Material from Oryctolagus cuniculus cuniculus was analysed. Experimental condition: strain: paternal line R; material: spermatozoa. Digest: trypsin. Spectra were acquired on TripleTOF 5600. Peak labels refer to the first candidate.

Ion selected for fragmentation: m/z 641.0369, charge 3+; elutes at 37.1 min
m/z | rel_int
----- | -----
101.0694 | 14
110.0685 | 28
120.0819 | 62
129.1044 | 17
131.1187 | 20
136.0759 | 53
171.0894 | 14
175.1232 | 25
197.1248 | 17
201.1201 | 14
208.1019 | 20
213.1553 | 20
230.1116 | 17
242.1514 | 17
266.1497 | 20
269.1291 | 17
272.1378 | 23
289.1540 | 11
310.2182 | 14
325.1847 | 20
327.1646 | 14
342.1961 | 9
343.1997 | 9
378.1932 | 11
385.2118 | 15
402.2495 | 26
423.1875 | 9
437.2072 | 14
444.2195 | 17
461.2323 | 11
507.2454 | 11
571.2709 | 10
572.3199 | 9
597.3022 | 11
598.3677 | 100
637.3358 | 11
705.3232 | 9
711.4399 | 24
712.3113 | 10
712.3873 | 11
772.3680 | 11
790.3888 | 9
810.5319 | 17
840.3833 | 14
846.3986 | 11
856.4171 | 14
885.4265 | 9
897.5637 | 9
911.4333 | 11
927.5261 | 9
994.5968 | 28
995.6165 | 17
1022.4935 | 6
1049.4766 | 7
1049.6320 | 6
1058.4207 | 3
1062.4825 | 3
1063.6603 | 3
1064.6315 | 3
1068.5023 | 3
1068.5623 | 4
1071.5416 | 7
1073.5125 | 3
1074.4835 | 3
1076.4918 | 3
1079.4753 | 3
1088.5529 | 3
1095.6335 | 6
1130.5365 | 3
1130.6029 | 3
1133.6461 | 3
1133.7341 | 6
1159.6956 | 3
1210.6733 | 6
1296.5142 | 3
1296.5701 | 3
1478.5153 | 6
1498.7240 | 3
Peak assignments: 175.1232: y1, 402.2495: y3, 598.3677: y5, 711.4399: y6, 810.5319: y7, 897.5637: y8, 994.5968: y9, 242.1514: b2, 343.1997: b3, 712.3873: b6, 1210.6733: b11, 272.1378: y2-NH3, 385.2118: y3-NH3, 325.1847: b3-H2O
Top candidate: LQTQLQTNPSVIPVINR
ID confidence: 0.99
Could also be: -
Modifications: none | Calculated mass: 1920.0793 Da | Mass error: +5.0 ppm | Protein match: Aminopeptidase N (ANPEP, P15541) | Residues the ladder does not order: L1-Q2, Q4-Q6, T7-N8, P13-V14, I15-N16